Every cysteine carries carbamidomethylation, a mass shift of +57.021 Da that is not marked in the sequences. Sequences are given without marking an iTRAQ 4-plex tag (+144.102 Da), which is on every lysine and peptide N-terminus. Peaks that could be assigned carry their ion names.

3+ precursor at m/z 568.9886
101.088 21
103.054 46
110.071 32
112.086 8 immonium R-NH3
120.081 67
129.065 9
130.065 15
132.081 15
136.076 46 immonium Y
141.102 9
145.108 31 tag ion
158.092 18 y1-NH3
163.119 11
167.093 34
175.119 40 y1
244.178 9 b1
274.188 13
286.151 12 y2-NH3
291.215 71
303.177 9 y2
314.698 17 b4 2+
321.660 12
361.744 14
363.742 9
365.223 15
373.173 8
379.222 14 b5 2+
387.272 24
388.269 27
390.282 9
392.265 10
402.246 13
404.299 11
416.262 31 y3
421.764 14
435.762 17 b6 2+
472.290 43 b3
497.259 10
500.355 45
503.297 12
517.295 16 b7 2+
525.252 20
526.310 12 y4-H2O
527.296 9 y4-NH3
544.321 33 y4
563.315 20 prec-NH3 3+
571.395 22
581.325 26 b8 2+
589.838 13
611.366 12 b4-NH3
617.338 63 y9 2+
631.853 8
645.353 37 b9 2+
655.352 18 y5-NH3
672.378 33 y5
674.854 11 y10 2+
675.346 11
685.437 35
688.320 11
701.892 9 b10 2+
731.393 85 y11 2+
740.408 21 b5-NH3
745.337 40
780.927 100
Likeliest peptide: VIDRELYQQLQR [0.99]
PTMs: only the fixed ones; Theoretical neutral mass: 1703.9441 Da; Intensity explained: 45%; Backbone bonds with an ion: 11 of 11; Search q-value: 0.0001; Measured neutral mass: 1703.944 Da

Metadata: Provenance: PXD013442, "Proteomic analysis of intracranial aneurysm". This sample is of Homo sapiens origin. Enzyme: trypsin. Run on LTQ Orbitrap, fragmented with HCD.